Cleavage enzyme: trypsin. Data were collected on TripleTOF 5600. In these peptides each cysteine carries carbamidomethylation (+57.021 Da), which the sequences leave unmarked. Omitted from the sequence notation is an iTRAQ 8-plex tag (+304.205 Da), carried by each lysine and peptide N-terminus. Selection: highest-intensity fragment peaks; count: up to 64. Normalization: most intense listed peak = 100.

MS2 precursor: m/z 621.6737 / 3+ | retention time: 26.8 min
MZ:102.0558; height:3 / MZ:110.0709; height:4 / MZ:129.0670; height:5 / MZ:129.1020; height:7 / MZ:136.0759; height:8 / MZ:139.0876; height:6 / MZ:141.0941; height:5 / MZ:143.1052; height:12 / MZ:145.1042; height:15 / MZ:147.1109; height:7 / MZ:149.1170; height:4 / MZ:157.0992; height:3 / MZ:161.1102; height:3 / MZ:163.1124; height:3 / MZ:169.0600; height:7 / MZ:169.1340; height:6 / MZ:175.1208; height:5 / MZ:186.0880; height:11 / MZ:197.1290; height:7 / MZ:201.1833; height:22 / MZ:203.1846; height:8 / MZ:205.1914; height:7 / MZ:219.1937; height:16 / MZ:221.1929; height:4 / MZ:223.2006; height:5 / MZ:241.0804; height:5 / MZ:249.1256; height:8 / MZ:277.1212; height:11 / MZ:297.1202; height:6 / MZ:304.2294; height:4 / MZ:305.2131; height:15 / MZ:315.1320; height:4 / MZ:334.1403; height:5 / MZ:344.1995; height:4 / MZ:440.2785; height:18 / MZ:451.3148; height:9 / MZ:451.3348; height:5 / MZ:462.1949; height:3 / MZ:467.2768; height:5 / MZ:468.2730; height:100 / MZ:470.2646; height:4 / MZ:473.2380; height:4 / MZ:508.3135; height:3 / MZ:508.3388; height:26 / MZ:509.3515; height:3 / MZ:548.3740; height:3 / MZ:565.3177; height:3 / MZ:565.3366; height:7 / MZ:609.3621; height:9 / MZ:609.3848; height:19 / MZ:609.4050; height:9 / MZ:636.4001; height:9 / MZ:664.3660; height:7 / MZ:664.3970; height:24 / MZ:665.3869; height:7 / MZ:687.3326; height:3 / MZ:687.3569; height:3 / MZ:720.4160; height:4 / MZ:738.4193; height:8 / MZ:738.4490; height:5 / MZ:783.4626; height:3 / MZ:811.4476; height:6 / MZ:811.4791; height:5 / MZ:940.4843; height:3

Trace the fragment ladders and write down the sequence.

The 3+ precursor at m/z 621.6737 corresponds to a neutral mass of 1861.999 Da.

y series, C-terminal residue first, counted from water plus a proton (19.018):
y1 451.3148: +432.2970 = K(+304.21)
y2 508.3388: +57.0240 = G
y3 609.3848: +101.0460 = T
y4 738.4193: +129.0345 = E
Gap between the last y ion and the whole peptide (MH+): 1124.59 = a gap, not read here

b series, read from the N-terminus, starting from a proton (1.007):
b1 468.2730: +467.2657 = Y with the terminal +304.21
b2 565.3366: +97.0636 = P
b3 664.3970: +99.0604 = V
b4 811.4791: +147.0821 = F

Between the cleavages of b 811.4791 and y 738.4193, by the precursor mass: 314.12 = a gap, not read here

Reading, N- to C-terminus: YPVF[gap 314.12]ETGK (unresolved stretches are given as masses).

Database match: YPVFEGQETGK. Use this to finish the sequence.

Gap 314.12 -> EGQ (314.123)
The peptide's calculated mass is 1862.004 Da.

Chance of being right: 99%
What each peak is: 468.2730: b(1), 508.3388: y(2), 664.3970: b(3), 609.3848: y(3), 440.2785: a(1), 305.2131: intact tag, 186.0880: int(GQ), 636.4001: a(3), 451.3148: y(1), 136.0759: imm(Y), 738.4193: y(4), 197.1290: int(PV), 565.3366: b(2), 169.1340: int(PV-CO), 811.4791: b(4), 334.1403: int(FEG), 720.4160: y(4)-H2O, 473.2380: int(PVFE), 102.0558: imm(E), 462.1949: int(FEGQ)